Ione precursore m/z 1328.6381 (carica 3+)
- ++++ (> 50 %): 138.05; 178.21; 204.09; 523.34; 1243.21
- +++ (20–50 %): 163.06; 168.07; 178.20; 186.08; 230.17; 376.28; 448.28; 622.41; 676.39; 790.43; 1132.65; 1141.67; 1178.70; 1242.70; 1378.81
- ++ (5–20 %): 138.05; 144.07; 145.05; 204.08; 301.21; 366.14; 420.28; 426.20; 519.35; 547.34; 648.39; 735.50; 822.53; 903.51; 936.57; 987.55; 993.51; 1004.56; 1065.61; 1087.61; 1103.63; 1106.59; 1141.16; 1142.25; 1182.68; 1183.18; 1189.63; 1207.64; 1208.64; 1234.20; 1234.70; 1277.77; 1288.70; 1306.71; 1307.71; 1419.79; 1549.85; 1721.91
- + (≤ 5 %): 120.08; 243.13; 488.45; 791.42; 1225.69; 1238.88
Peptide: (+229.16)-AFVEN(+1702.58)ITVLENSLVFK(+229.16)
Assignment confidence: 0.90
PTMs: a TMT 6/10/11-plex tag on the N-terminus, an N-glycan of composition HexNAc2Hex8 on N5 and a TMT 6/10/11-plex tag on K16; Error: -0.6 ppm; Bonds covered: 15 of 15; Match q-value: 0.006; Precursor neutral mass: 3982.892 Da
What each peak is:
y1	376.28
y2	523.34
y3	622.41
y4	735.50
y5	822.53
y6	936.57
y7	1065.61
y8	1178.70
y9	1277.77
y10	1378.81
b1	301.21
b2	448.28
b3	547.34
b4	676.39
b5	790.43
b6	903.51
b7	1004.56
b8	1103.63
a2	420.28
a3	519.35
a4	648.39
HexNAc fragment oxonium	138.05
HexNAc fragment oxonium	144.07
HexNAc-2H2O oxonium	168.07
HexNAc-H2O oxonium	186.08
HexNAc oxonium	204.09
HexHexNAc oxonium	366.14
Y0^2	1141.16
Y1^2	1242.70
internal LE	243.13
imm F	120.08
tag ion	230.17
Y1^2 iso1	1243.21

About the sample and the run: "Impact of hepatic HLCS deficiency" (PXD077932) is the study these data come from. organism=Mus musculus. Sample conditions: run type: fraction series; material: liver; genotype: Hlcs floxed; time: 24 h fasted; tmt mix: eGFP-injected control and iCre-injected Hlcs liver knockout; fraction: 10. The enzyme used for digestion was trypsin. Fragment spectra were generated by HCD and measured on Orbitrap Fusion Lumos.